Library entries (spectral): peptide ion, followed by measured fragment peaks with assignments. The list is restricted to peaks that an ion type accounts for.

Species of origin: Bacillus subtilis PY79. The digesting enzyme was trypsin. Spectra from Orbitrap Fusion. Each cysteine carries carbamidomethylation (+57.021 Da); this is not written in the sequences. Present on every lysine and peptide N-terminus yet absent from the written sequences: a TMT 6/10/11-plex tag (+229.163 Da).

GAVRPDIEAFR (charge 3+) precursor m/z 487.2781
1459.823 : 10000 (precursor) | 230.171 : 6197 (tag ion) | 825.481 : 6152 (b6) | 1067.604 : 5860 (b8) | 635.353 : 4826 (y5) | 847.433 : 4539 (y7)
175.119 : 2730 (y1) | 120.081 : 2503 (immonium F) | 358.230 : 2462 (b2) | 596.373 : 2204 (b4-NH3) | 1039.612 : 2067 (a8) | 1110.650 : 2052 (a9)
393.226 : 1952 (y3) | 1138.649 : 1875 (b9) | 457.299 : 1858 (b3) | 750.381 : 1749 (y6) | 522.269 : 1673 (y4) | 808.454 : 1518 (b6-NH3)
613.399 : 1270 (b4) | 305.162 : 879 (y2-NH3) | 938.565 : 844 (b7) | 158.093 : 749 (y1-NH3) | 429.304 : 716 (a3)
Probability correct: 99%

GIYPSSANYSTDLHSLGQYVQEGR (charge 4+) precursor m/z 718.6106
563.341 : 10000 (b3) | 1136.572 : 5649 (y10) | 400.277 : 4873 (b2) | 136.076 : 4053 (immonium Y) | 936.456 : 3540 (y8) | 230.171 : 3181 (tag ion)
1273.631 : 2769 (y11) | 110.072 : 2446 (immonium H) | 1049.539 : 2064 (y9) | 816.448 : 1802 (b6-H2O) | 372.282 : 1631 (a2) | 729.416 : 1486 (b5-H2O)
834.459 : 1389 (b6) | 535.346 : 1388 (a3) | 751.376 : 1306 (y6) | 232.141 : 1251 (y2) | 489.243 : 1194 (y4) | 1019.538 : 1129 (b8)
175.119 : 1110 (y1) | 747.426 : 1087 (b5) | 588.312 : 897 (y5) | 287.193 : 882 (b1) | 1119.554 : 776 (y10-NH3) | 905.497 : 674 (b7)
1255.618 : 545 (y11-H2O) | 879.437 : 441 (y7) | 251.151 : 425 (int(LH)) | 225.099 : 420 (int(HS)) | 229.119 : 389 (int(DL)) | 101.071 : 384 (immonium Q)
Probability correct: 99%

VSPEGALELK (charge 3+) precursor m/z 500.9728
699.391 : 10000 (b5) | 376.277 : 9561 (y1) | 770.428 : 9470 (b6) | 489.361 : 8870 (y2) | 618.405 : 6149 (y3) | 742.433 : 5327 (a6)
230.171 : 5308 (tag ion) | 416.272 : 4365 (b2) | 642.369 : 2633 (b4) | 329.240 : 2583 (b1) | 600.394 : 1701 (y3-H2O) | 731.489 : 1168 (y4)
485.329 : 1044 (a3) | 301.244 : 1042 (a1) | 671.395 : 987 (a5) | 614.373 : 898 (a4) | 883.513 : 897 (b7) | 215.139 : 844 (int(LE-CO))
1012.556 : 720 (b8) | 243.134 : 686 (int(LE)) | 398.261 : 671 (b2-H2O) | 102.055 : 500 (immonium E) | 681.380 : 446 (b5-H2O) | 284.125 : 391 (int(PEG))
752.416 : 368 (b6-H2O)
Probability correct: 99%

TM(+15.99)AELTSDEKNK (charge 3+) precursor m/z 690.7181
230.170 : 10000 (tag ion) | 488.814 : 6283 (y4²⁺) | 376.276 : 4844 (y1) | 1030.529 : 2546 (b8-CH4SO) | 2070.141 : 2082 (precursor) | 614.337 : 1963 (b4-CH4SO)
1091.646 : 1871 (y5) | 1279.730 : 1403 (y7) | 303.224 : 1217 (a1) | 828.469 : 1198 (b6-CH4SO) | 727.421 : 1099 (b5-CH4SO) | 331.219 : 968 (b1)
669.386 : 950 (precursor-CH4SO³⁺) | 1592.891 : 935 (y10) | 1675.930 : 770 (y11-CH4SO) | 424.293 : 754 (y3²⁺) | 485.292 : 693 (b3-CH4SO) | 696.912 : 616 (y8²⁺)
976.625 : 609 (y4) | 1178.679 : 571 (y6) | 589.845 : 464 (y6²⁺) | 479.809 : 426 (y4-H2O²⁺) | 678.333 : 387 (b4) | 414.257 : 370 (b2-CH4SO)
Probability correct: 99%